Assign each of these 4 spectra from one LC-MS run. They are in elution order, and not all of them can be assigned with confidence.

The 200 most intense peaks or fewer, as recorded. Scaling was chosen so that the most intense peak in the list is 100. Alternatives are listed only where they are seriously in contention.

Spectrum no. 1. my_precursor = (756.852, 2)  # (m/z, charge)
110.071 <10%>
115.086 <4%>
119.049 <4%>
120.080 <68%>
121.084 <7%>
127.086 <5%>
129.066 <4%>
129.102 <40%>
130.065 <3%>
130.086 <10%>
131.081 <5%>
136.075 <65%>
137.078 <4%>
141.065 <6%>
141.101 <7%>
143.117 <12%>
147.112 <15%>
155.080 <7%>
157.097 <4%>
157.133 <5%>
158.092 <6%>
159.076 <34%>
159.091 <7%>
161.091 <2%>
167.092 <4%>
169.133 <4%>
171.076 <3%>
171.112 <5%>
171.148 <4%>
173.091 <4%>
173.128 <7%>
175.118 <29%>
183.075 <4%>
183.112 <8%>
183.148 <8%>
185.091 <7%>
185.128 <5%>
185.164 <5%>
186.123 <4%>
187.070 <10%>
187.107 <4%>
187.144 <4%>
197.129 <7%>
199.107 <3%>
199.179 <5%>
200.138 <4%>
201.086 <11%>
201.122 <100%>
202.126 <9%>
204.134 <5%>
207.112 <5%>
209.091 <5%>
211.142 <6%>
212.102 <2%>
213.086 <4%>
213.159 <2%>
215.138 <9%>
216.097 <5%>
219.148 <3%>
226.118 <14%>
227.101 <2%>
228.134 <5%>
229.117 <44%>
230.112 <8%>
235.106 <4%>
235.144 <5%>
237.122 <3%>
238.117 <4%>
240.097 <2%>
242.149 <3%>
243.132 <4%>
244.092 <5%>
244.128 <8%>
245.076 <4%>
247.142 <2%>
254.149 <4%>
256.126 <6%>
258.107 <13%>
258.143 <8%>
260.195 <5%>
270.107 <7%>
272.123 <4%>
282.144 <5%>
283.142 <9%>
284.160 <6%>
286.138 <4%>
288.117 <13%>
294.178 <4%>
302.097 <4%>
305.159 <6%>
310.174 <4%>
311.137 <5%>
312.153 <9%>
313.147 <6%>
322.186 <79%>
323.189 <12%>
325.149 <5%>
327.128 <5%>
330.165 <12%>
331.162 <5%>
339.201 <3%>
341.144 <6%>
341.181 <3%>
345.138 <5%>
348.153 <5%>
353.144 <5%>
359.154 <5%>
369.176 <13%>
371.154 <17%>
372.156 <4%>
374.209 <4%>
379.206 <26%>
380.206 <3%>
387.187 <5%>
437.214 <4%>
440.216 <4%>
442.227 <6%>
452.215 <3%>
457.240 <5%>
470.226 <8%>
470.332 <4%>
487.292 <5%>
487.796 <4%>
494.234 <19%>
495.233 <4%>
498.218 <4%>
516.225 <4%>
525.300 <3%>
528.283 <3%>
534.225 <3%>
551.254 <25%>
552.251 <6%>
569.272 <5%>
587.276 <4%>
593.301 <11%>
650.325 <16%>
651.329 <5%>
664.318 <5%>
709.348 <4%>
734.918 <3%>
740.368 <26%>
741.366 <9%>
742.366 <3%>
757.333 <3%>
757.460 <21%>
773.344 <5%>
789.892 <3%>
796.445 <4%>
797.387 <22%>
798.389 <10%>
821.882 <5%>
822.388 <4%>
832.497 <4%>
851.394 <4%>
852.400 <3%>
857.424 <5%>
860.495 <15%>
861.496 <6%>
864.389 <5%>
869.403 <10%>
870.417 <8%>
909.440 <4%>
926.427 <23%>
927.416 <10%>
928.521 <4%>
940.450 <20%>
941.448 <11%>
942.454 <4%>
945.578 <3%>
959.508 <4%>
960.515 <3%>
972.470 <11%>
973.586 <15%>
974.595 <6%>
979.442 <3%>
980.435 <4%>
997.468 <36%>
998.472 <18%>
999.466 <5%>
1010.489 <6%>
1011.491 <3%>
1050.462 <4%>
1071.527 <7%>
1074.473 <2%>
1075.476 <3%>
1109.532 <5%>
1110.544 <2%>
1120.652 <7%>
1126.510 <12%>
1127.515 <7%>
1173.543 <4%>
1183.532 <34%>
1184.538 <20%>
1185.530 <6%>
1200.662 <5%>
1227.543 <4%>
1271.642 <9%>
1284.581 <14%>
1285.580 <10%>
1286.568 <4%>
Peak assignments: 175.118 y1; 322.186 y2; 494.234 y3; 551.254 y4; 650.325 y5; 797.387 y6; 926.427 y7; 997.468 y8; 1126.510 y9; 1183.532 y10; 1284.581 y11; 229.117 b2; 330.165 b3; 387.187 b4; 516.225 b5; 158.092 y1-NH3; 305.159 y2-NH3; 534.225 y4-NH3; 980.435 y8-NH3; 312.153 b3-H2O; 369.176 b4-H2O; 498.218 b5-H2O; 201.122 a2; 129.102 internal-VG-CO; 131.081 internal-TG-CO; 141.065 internal-TG-H2O; 157.097 internal-VG; 159.076 internal-TG; 173.091 internal-EA-CO; 183.075 internal-EA-H2O; 187.070 internal-GE; 187.144 internal-LT-CO; 197.129 internal-LT-H2O; 201.086 internal-EA; 215.138 internal-LT; 219.148 internal-FV-CO; 240.097 internal-GEA-H2O; 247.142 internal-FV; 258.107 internal-GEA; 270.107 internal-TGE-H2O; 288.117 internal-TGE; 348.153 internal-AEF; 359.154 internal-TGEA; 120.080 imm F; 121.084 imm F isotope; 202.126 a2 isotope; 323.189 y2 isotope; 495.233 y3 isotope; 651.329 y5 isotope; 798.389 y6 isotope; 998.472 y8 isotope; 1127.515 y9 isotope; 1184.538 y10 isotope; 1285.580 y11 isotope
Leading candidate: DLTGEAEFVGD(cam)FR (moderate); or DLTGEAE(cam)FVGDFR (very low)

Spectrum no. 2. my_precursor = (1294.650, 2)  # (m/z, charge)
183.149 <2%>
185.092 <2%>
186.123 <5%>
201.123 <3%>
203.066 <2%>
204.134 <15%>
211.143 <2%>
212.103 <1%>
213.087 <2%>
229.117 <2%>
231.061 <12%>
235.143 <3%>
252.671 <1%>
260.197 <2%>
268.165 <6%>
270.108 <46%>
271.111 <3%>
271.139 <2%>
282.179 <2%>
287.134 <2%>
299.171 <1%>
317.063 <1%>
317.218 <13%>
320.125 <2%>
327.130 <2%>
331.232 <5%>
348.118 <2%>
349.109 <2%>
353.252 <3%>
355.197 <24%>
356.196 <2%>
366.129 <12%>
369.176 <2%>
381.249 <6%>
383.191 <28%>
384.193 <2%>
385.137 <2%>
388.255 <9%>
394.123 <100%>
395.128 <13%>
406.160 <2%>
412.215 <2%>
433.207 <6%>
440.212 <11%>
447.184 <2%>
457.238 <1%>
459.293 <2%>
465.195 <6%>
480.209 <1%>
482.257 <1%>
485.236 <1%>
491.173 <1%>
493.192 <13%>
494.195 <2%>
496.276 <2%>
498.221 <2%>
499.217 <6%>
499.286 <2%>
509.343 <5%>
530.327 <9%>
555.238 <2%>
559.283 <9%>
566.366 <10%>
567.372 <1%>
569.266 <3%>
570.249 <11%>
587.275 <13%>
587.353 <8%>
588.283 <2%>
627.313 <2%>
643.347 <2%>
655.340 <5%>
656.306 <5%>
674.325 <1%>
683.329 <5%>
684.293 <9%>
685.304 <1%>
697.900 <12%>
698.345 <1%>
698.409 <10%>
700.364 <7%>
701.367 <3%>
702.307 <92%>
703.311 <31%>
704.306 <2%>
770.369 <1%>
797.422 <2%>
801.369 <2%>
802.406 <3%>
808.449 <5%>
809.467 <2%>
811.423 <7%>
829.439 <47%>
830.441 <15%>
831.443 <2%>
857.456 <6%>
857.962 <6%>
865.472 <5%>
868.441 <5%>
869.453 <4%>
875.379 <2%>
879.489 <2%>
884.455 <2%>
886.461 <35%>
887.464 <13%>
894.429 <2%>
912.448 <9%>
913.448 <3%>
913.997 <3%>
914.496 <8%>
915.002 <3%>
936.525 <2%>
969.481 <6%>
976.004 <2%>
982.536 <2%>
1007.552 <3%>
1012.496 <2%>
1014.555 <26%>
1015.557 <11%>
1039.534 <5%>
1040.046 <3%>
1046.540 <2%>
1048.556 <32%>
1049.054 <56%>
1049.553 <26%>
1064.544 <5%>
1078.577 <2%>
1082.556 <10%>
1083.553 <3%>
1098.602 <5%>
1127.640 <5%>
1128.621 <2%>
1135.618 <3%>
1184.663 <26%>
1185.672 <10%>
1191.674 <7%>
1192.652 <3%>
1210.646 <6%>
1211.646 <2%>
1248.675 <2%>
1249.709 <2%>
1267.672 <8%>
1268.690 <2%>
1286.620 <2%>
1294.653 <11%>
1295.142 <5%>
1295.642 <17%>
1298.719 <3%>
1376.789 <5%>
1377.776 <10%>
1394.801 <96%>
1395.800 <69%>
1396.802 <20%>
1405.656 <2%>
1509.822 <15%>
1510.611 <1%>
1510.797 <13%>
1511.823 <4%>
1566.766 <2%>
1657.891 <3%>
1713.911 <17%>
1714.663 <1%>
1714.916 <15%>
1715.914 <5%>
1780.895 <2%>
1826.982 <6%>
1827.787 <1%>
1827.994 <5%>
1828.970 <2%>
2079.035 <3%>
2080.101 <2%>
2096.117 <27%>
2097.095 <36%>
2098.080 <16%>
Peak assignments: 204.134 y1; 317.218 y2; 388.255 y3; 587.353 y5; 886.461 y8; 1014.555 y9; 1127.640 y10; 1184.663 y11; 1394.801 y13; 697.900 y13 2+; 1509.822 y14; 1713.911 y16; 857.456 y16 2+; 1826.982 y17; 913.997 y17 2+; 1048.556 y20 2+; 231.061 b2; 394.123 b3; 493.192 b4; 875.379 b8; 186.123 y1-H2O; 499.286 y4-NH3; 1376.789 y13-H2O; 1377.776 y13-NH3; 203.066 a2; 366.129 a3; 465.195 a4; 1294.653 p 2+; 183.149 internal-PL-CO; 185.092 internal-PS; 201.123 internal-DI-CO; 211.143 internal-PL; 213.087 internal-DP; 229.117 internal-DI; 268.165 internal-PLG; 270.108 internal-PGD; 271.139 internal-AQA; 320.125 internal-GFD; 369.176 internal-VPGD; 381.249 internal-PLGL; 383.191 internal-PGDI; 433.207 internal-DIGF; 440.212 internal-PGDIG; 499.217 internal-PSDAQ; 509.343 internal-PLGLK; 570.249 internal-PSDAQA; 271.111 internal-PGD isotope; 384.193 internal-PGDI isotope; 395.128 b3 isotope; 494.195 b4 isotope; 857.962 y16 2+ isotope; 887.464 y8 isotope; 1015.557 y9 isotope; 1049.054 y20 2+ isotope; 1049.553 y20 2+ 2nd isotope; 1185.672 y11 isotope; 1395.800 y13 isotope; 1396.802 y13 2nd isotope; 1714.916 y16 isotope; 1715.914 y16 2nd isotope; 1827.994 y17 isotope
Leading candidate: DDYVPGDIGFDPLGLKPSDAQALK(cam) (moderate)

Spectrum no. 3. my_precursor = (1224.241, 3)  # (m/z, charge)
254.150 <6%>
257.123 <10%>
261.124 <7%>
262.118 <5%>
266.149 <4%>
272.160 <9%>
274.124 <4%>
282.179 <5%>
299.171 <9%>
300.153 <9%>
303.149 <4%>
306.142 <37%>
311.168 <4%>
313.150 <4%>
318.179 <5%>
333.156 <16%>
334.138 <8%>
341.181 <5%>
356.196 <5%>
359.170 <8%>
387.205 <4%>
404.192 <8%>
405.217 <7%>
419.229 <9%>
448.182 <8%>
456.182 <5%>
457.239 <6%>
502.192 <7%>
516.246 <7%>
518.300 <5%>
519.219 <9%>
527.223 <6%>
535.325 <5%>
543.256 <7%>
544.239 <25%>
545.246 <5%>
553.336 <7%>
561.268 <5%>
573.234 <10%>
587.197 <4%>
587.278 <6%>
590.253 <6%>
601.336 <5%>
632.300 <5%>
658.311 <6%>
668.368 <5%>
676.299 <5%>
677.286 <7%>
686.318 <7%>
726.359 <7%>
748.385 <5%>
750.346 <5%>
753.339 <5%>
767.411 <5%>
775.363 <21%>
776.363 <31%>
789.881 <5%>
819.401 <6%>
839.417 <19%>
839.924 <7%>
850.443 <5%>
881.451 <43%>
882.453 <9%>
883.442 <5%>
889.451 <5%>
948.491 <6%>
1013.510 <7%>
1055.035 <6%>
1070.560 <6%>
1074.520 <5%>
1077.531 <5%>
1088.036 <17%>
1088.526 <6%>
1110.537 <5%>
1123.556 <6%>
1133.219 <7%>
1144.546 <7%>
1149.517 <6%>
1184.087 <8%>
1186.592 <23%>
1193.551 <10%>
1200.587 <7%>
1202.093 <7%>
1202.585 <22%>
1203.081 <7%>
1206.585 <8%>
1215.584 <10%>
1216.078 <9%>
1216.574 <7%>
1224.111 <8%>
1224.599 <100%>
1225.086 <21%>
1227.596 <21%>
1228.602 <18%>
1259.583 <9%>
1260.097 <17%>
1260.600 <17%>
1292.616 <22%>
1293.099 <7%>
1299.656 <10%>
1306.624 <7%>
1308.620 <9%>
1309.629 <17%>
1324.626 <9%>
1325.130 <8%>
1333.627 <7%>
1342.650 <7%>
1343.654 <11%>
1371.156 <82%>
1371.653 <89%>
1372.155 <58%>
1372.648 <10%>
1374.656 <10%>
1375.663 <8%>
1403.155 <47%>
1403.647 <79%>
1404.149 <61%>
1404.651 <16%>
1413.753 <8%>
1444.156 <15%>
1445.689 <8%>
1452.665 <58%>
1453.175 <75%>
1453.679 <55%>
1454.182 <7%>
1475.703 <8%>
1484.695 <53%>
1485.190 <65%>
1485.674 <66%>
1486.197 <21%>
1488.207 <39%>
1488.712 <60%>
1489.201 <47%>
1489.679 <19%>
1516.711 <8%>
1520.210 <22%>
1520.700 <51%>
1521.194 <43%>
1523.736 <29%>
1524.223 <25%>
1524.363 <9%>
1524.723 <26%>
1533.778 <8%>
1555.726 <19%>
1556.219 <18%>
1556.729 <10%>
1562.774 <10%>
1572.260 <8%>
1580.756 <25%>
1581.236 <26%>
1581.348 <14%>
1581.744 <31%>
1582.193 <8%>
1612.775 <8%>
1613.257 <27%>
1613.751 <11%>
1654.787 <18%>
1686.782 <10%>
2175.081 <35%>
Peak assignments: 881.451 y7; 1308.620 y11; 789.881 y13 2+; 839.417 y14 2+; 1259.583 y21 2+; 1374.656 y23 2+; 1403.155 y24 2+; 1484.695 y25 2+; 1520.210 y26 2+; 1555.726 y27 2+; 1613.257 y28 2+; 1686.782 y29 2+; 299.171 b3; 561.268 b5; 632.300 b6; 1444.156 b26 2+; 1193.551 y10-H2O; 1077.531 y18-H2O 2+; 1227.596 y21-CH4SO 2+; 1342.650 y23-CH4SO 2+; 1371.156 y24-CH4SO 2+; 1475.703 y25-H2O 2+; 1488.207 y26-CH4SO 2+; 1581.236 y28-CH4SO 2+; 543.256 b5-H2O; 544.239 b5-NH3; 686.318 b7-NH3; 306.142 internal-AAY; 333.156 internal-NAF; 334.138 internal-AFN(deam); 448.182 internal-NAFN(deam); 545.246 b5-NH3 isotope; 839.924 y14 2+ isotope; 882.453 y7 isotope; 1371.653 y24-CH4SO 2+ isotope; 1372.155 y24-CH4SO 2+ 2nd isotope; 1372.648 y24-CH4SO 2+ 3rd isotope; 1403.647 y24 2+ isotope; 1404.149 y24 2+ 2nd isotope; 1404.651 y24 2+ 3rd isotope; 1485.190 y25 2+ isotope; 1488.712 y26-CH4SO 2+ isotope; 1489.201 y26-CH4SO 2+ 2nd isotope; 1520.700 y26 2+ isotope; 1521.194 y26 2+ 2nd isotope; 1556.219 y27 2+ isotope; 1556.729 y27 2+ 2nd isotope; 1581.744 y28-CH4SO 2+ isotope; 1613.751 y28 2+ isotope
Leading candidate: INAFN(deam)AAYGTESC(cam)VM(ox)SFIVNRPSNEPGFYLER (high)
Modifications: deamidation on N5, carbamidomethylation on C13 and oxidation on M15 | Backbone bonds with an ion: 13 of 31 | Protein match: Multifunctional fusion protein (rbcS, Q9TK51)

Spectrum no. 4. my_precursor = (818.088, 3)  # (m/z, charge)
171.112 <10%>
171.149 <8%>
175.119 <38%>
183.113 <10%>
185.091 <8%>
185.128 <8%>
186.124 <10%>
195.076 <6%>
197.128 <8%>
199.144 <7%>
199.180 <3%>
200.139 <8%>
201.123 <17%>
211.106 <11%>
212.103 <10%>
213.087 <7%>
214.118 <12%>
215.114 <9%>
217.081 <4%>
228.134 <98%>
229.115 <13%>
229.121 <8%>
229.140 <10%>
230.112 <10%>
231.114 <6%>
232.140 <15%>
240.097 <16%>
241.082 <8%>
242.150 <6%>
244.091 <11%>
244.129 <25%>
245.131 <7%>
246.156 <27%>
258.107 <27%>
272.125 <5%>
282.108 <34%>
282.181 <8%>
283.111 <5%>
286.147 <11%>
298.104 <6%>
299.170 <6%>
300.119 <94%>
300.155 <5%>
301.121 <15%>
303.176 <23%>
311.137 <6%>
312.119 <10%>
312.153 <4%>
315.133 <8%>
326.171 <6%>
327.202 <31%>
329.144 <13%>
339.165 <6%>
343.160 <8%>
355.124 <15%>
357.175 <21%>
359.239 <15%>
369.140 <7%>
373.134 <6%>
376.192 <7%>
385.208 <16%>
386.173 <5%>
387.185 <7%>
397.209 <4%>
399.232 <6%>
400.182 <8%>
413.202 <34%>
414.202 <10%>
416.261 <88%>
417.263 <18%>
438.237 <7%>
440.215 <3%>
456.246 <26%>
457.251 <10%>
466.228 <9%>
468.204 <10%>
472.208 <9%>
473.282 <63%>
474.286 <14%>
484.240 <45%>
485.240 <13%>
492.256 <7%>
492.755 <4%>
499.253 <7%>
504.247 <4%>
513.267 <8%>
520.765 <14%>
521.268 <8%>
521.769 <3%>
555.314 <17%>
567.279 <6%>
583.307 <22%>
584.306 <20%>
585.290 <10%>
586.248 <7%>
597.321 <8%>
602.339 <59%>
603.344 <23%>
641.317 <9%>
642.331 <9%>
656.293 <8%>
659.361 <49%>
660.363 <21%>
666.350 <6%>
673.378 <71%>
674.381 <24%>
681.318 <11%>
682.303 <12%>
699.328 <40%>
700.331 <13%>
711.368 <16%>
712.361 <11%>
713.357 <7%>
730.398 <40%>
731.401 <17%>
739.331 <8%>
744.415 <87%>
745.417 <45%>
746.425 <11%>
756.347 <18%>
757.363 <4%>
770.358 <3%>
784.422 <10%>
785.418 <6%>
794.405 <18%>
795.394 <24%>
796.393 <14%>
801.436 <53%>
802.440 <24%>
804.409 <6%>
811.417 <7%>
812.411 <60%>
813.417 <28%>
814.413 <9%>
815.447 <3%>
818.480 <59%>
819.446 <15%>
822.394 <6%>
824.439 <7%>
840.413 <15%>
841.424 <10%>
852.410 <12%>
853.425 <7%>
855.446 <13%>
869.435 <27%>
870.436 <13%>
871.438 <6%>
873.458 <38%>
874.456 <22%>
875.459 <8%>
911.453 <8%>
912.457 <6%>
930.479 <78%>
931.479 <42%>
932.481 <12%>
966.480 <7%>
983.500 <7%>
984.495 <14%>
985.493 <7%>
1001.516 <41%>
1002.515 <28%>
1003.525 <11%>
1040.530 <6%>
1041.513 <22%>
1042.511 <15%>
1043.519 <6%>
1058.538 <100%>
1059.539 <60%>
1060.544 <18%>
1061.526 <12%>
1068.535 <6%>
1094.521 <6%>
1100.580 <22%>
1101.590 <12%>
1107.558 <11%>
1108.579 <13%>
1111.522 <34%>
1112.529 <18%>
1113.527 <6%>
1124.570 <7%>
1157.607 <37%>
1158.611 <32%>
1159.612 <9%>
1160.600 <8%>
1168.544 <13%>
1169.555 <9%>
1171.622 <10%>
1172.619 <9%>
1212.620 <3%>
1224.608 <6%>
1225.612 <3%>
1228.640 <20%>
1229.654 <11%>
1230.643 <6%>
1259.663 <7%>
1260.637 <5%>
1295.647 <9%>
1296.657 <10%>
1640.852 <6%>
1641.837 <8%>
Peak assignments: no assignments
Leading candidate: unknown

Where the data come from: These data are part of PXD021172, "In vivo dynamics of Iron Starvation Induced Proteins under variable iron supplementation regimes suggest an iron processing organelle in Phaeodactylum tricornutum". Taxon: Phaeodactylum tricornutum. Sample details: material: cells. For digestion, trypsin was used. Recorded on Q Exactive Plus.